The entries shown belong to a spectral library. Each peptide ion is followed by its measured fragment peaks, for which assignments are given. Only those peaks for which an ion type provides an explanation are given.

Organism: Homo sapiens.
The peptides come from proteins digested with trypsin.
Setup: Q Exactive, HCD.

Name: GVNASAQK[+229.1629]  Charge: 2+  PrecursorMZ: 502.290
662.404 / 100.0% y4+
376.276 / 91.1% y1+
575.371 / 88.2% y3+
504.334 / 66.3% y2+
271.140 / 53.4% b3+
230.170 / 46.8% whole tag
157.097 / 36.5% b2+
487.308 / 30.7% y2-NH3+
186.087 / 30.2% int(NA)
733.442 / 24.4% y5+
158.092 / 23.1% int(NA-CO)
255.108 / 10.8% int(NAS-H2O)
847.482 / 10.5% y6+
715.431 / 9.3% y5-H2O+
141.066 / 8.5% int(AS-H2O)
644.391 / 8.2% y4-H2O+
342.177 / 7.6% b4+
314.182 / 7.6% a4+
214.119 / 4.3% int(VN)
159.077 / 3.8% int(AS)
830.453 / 3.7% y6-NH3+
486.324 / 3.5% y2-H2O+
273.120 / 2.7% int(NAS)
324.165 / 2.6% b4-H2O+
Chance of being right: 99%